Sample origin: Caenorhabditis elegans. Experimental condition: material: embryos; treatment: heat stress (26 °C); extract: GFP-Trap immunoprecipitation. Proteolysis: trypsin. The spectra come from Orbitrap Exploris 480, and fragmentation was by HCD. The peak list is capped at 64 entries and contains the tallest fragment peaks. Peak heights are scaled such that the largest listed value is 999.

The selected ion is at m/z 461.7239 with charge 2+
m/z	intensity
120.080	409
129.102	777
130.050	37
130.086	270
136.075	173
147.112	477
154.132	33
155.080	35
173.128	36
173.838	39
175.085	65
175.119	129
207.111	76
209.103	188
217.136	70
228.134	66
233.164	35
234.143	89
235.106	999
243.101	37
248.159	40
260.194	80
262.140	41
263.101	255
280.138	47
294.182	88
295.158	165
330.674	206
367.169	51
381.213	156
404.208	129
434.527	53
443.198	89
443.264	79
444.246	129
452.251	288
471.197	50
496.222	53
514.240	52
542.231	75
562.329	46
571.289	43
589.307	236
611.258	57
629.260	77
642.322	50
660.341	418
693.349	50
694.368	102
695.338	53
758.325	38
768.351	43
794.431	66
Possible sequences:
1. DFAHASFK (0.99)
Modified residues: none | Theoretical neutral mass: 921.4345 Da | Matched intensity: 75% | Backbone bonds with an ion: 7 of 7 | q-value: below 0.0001 | Observed mass: 921.433 Da | Residues whose order the peaks leave open: none
Matched peaks:
m/z 147.11: y(1)
m/z 294.18: y(2)
m/z 381.21: y(3)
m/z 452.25: y(4)
m/z 589.31: y(5)
m/z 295.16: y(5)^2
m/z 660.34: y(6)
m/z 330.67: y(6)^2
m/z 404.21: y(7)^2
m/z 263.10: b(2)
m/z 471.20: b(4)
m/z 542.23: b(5)
m/z 629.26: b(6)
m/z 129.10: y(1)-H2O
m/z 130.09: y(1)-NH3
m/z 571.29: y(5)-H2O
m/z 611.26: b(6)-H2O
m/z 758.33: b(7)-H2O
m/z 235.11: a(2)
m/z 514.24: a(5)
m/z 209.10: int(AH)
m/z 280.14: int(AHA)
m/z 367.17: int(AHAS)
m/z 120.08: imm. F